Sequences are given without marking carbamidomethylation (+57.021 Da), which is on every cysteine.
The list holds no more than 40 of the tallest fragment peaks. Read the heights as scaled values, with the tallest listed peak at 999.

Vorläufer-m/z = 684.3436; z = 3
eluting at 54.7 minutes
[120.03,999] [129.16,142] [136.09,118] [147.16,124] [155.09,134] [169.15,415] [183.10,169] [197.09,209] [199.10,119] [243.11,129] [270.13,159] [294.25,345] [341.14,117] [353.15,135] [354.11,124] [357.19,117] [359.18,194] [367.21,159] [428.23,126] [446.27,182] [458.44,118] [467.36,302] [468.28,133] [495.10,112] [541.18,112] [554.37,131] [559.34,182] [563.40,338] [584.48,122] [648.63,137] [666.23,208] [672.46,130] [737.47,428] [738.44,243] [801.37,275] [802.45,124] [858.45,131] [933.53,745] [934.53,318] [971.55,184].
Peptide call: CGIDILEIGFPVSSPGDFK (99%)
PTMs: only the fixed ones
Elemental formula: C93H143N21O29S
Theoretical neutral mass: 2050.0081 Da
Error: +0.4 ppm
Matched intensity: 60%
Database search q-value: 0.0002
From protein: 2-isopropylmalate synthase (leuA, Q9ZEY8)
Observed mass: 2050.009 Da
Residues whose order the peaks leave open: C1-D4, I8-G9, P11-V12, P15-D17
Interpreted peaks: 120.03 F immonium | 933.53 y9 | 737.47 y7 | 294.25 y2 | 563.40 y5 | 934.53 y9 iso1 | 467.36 y9++ | 801.37 b7 | 738.44 y7 iso1 | 971.55 b9 | 559.34 b5 | 446.27 b4 | 129.16 y1-H2O | 672.46 b6 | 428.23 b4-H2O | 147.16 y1 | 802.45 b7 iso1

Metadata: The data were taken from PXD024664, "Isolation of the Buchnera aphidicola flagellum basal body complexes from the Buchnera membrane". Origin (species): Buchnera aphidicola str. APS (Acyrthosiphon pisum). Buchnera cells isolated from pea aphids, lysed (lysozyme, EDTA, Triton, DNase), pH 10, 5000g spins, 30,000g pellet in TET buffer; SDS-PAGE bands excised; C18 nanoLC-MS/MS on Orbitrap Fusion, HCD; SEQUEST/Proteome Discoverer. Experimental condition: strain: APS (symbiont of Acyrthosiphon pisum); material: Buchnera cells isolated from pea aphids; host: Acyrthosiphon pisum line LSR1, 4th instar. The protein sample was treated with trypsin for digestion. Data were collected on Orbitrap Fusion. Fragment masses are of low resolution, good to about 0.5 m/z.